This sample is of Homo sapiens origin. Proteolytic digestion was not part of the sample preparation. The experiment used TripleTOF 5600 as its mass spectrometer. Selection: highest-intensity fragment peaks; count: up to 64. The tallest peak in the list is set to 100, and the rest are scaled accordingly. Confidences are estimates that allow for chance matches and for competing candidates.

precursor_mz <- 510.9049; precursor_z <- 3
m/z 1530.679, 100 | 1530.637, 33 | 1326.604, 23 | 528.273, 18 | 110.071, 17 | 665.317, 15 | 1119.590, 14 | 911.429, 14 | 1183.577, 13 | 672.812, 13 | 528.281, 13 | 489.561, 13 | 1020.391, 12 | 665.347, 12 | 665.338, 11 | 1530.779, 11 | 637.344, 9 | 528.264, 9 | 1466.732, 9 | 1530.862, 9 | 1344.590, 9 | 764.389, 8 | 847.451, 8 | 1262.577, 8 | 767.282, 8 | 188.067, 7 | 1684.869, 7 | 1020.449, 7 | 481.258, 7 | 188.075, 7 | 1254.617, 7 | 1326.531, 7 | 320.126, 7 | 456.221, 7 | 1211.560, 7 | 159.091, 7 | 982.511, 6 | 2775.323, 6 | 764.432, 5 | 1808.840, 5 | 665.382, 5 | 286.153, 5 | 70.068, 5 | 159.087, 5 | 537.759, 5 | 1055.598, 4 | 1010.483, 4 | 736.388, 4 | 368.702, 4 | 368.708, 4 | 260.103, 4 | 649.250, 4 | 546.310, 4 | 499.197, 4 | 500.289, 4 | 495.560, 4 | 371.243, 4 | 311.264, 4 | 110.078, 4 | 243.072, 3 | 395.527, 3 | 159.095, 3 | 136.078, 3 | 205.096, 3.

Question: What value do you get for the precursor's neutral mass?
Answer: 1529.693 Da. Working: subtract the proton mass 1.00728 from the m/z, then multiply by 3.

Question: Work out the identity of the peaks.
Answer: 205.096 y_1 +W; 320.126 y_2 +D; 767.282 y_5 +M(+15.99)YH; 286.153 b_2 +RE; 528.281 b_4 +IE; 665.338 b_5 +H; 911.429 b_7 +VM(+15.99); 456.221 b_7^2; 537.759 b_8^2 +Y; 1211.560 b_9 +H; 1326.604 b_10 +D; 371.243 a_3; 637.344 a_5; 1183.577 a_9; 1530.679 parent; 110.071 Imm-H; 136.078 Imm-Y; 159.091 Imm-W

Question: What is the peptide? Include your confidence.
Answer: REIEHVM(+15.99)YHDW
Match confidence: confident, 99%

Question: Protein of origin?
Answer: Small ribosomal subunit protein mS34 (MRPS34, P82930), residues 129 to 139.

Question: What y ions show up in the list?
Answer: y1, y2 and y5.